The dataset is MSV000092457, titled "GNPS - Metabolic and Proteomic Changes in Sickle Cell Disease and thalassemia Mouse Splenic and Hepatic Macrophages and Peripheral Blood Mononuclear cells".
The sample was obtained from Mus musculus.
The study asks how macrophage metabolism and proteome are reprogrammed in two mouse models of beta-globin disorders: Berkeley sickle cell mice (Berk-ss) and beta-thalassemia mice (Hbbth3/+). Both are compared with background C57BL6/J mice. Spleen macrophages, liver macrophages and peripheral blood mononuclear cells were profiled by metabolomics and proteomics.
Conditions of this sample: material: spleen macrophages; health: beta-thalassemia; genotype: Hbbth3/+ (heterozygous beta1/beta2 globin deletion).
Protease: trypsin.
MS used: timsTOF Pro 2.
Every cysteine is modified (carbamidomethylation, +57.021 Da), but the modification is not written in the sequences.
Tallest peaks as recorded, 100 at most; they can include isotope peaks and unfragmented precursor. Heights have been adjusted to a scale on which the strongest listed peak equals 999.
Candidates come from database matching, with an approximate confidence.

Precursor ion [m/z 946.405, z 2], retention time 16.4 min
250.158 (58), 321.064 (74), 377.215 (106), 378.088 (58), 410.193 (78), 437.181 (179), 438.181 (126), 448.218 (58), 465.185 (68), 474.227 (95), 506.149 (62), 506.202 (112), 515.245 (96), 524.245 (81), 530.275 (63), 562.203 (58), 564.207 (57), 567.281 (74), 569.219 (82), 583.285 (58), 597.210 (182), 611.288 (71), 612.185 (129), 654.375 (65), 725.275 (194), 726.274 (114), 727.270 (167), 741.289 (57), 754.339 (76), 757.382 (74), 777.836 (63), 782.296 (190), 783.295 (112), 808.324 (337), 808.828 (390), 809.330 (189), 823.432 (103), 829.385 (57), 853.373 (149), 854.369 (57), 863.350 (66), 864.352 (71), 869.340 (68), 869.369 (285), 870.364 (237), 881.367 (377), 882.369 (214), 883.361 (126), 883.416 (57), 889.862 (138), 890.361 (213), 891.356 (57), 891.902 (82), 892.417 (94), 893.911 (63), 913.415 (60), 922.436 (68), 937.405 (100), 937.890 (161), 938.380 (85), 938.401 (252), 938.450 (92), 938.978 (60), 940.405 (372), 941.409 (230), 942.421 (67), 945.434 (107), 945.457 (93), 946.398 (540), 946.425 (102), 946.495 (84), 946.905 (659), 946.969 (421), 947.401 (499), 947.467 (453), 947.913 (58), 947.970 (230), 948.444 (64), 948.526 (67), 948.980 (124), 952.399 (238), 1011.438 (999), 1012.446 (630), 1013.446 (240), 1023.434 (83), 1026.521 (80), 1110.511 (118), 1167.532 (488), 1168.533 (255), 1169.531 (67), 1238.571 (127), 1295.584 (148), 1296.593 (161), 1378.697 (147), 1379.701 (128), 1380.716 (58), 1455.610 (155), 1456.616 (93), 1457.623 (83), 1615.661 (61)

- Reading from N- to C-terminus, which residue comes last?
  R (arginine).

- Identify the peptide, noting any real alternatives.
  {"IYCCGAGVAADTEM(ox)TTR": "99%"}

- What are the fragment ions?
  1011.438 → y9
946.905 → prec 2+ iso1
1012.446 → y9 iso1
946.398 → prec 2+
947.401 → prec 2+ iso2
1167.532 → y11
808.828 → y15 2+ iso1
881.367 → b8
940.405 → y8
808.324 → y15 2+
869.369 → y7
1168.533 → y11 iso1
1013.446 → y9 iso2
952.399 → b9
870.364 → y7 iso1
941.409 → y8 iso1
882.369 → b8 iso1
890.361 → y16 2+ iso1
725.275 → b6
782.296 → b7
809.330 → y15 2+ iso2
597.210 → b4
437.181 → b3
937.890 → prec-NH3 2+
1296.593 → y13 iso1
1455.610 → y14
853.373 → a8
1295.584 → y13
889.862 → y16 2+
1238.571 → y12
1110.511 → y10
726.274 → b6 iso1
783.295 → b7 iso1
377.215 → y3
937.405 → prec-H2O 2+
1456.616 → y14 iso1
1023.434 → b10
1457.623 → y14 iso2
569.219 → a4
524.245 → y4
754.339 → y6
864.352 → b8-H2O iso1
942.421 → y8 iso2
1169.531 → y11 iso2
863.350 → b8-H2O
1615.661 → y15
378.088 → internal CCG
854.369 → a8 iso1

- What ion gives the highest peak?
  Ion y9 is the peak at m/z 1011.438: the last 9 residues (AADTEMTTR), charge 1+.

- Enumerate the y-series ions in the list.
  y3, y4, y6, y7, y8, y9, y10, y11, y12, y13, y14, y15 and y16.

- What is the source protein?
  Proteasome subunit beta type-10 (Psmb10, O35955), residues 80 to 96.